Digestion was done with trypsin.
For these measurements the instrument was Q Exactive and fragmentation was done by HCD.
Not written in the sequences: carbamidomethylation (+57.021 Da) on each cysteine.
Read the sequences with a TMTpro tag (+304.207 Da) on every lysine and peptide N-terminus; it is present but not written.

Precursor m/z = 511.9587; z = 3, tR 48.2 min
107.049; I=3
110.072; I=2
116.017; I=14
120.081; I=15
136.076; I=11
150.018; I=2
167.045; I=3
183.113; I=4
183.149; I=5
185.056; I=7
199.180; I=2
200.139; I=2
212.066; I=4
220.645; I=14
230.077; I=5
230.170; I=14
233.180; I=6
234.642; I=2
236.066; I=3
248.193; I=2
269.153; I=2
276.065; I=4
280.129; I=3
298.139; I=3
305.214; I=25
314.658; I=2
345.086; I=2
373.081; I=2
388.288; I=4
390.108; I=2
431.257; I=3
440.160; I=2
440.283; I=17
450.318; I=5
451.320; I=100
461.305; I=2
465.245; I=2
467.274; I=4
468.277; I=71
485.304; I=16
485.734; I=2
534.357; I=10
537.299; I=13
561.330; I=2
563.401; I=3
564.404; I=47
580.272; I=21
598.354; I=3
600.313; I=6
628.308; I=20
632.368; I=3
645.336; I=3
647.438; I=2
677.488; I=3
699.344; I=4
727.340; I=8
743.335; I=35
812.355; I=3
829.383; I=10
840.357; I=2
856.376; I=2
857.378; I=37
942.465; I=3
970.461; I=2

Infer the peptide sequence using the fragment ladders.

Precursor m/z = 511.9587, charge = 3+, neutral mass = 1532.854 Da.

From the C-terminus, the y series, with water plus one proton (19.018) as its origin:
y1 451.320: +432.302 = K(+304.21)
y2 564.404: +113.084 = L/I
y3 677.488: +113.084 = L/I
Interval from the last y ion to the full peptide (MH+): 856.37 = a stretch of undetermined residues

b series from the N-terminal end, starting value H+ (1.007):
b1 468.277: +467.270 = Y with the terminal +304.21
b2 628.308: +160.031 = C(+57.02)
b3 743.335: +115.027 = D
b4 857.378: +114.043 = N
b5 970.461: +113.083 = L/I
End of the b ladder to MH+ - H2O: 545.39 = perhaps K(+304.21) + L/I (order unknown)

Result: YCDNLLK, 1532.852 Da (calculated). The masses do not tell L from I, so that choice is not read from the ladders.

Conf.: firm
Ion assignments: 136.076 is imm. Y, 230.077 is internal-DN, 276.065 is internal-CD, 305.214 is tag ion, 390.108 is internal-CDN, 440.283 is a1, 451.320 is y1, 468.277 is b1, 564.404 is y2, 600.313 is a2, 628.308 is b2, 677.488 is y3, 743.335 is b3, 829.383 is a4, 840.357 is b4-NH3, 857.378 is b4, 942.465 is a5, 970.461 is b5